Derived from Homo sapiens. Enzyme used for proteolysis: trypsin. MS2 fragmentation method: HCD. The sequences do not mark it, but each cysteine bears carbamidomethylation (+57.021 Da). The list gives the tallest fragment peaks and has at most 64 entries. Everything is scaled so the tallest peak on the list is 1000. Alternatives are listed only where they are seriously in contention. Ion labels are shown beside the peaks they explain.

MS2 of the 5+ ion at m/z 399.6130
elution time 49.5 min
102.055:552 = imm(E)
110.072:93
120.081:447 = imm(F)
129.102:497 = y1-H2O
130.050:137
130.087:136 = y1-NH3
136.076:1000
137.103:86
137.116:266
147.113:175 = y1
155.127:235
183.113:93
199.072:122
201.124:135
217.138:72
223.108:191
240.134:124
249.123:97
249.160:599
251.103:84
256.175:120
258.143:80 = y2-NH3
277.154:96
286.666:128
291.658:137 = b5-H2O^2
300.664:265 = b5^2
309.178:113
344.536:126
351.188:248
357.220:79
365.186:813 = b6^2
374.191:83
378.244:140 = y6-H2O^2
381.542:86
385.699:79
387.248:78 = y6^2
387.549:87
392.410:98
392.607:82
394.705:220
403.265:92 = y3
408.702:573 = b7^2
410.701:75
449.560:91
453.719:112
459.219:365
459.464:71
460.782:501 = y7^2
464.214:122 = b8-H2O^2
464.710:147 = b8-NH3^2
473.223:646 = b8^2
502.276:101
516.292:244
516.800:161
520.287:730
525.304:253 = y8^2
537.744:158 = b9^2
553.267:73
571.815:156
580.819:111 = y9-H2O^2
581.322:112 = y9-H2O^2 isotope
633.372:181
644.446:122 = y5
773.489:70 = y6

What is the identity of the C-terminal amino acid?
Lysine, symbol K.

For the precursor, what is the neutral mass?
Taking the proton mass 1.00728 off the m/z and then multiplying by 5 gives 1993.029 Da.

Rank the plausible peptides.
{"RRGETESEEFEKLKQK": "high, 99%"}